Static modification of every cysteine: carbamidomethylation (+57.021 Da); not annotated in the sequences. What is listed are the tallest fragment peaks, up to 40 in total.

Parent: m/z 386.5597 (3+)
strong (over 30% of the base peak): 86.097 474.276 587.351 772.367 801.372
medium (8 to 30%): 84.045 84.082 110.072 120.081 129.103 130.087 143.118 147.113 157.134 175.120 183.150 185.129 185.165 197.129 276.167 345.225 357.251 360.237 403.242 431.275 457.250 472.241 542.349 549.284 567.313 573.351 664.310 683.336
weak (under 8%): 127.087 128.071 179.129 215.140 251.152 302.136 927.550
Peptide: VLTEAAVAGK[Carbamyl]R, weak
Precursor neutral mass: 1156.657 Da
Labelled peaks:
ion	m/z
imm(E-H2O)	84.045
imm(L/I)	86.097
y1	175.120
a2	185.165
int. TEA	302.136
y3	403.242
y4-NH3	457.250
y4	474.276
b6-H2O	567.313
y5	573.351

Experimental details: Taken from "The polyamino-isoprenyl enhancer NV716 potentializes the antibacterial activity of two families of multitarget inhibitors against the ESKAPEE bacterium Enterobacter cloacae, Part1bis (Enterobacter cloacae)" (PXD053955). Biological source: Enterobacter cloacae. Protease: trypsin. Note that the instrument was Q Exactive Plus. The software merged each recognised isotope cluster into one peak at charge 1.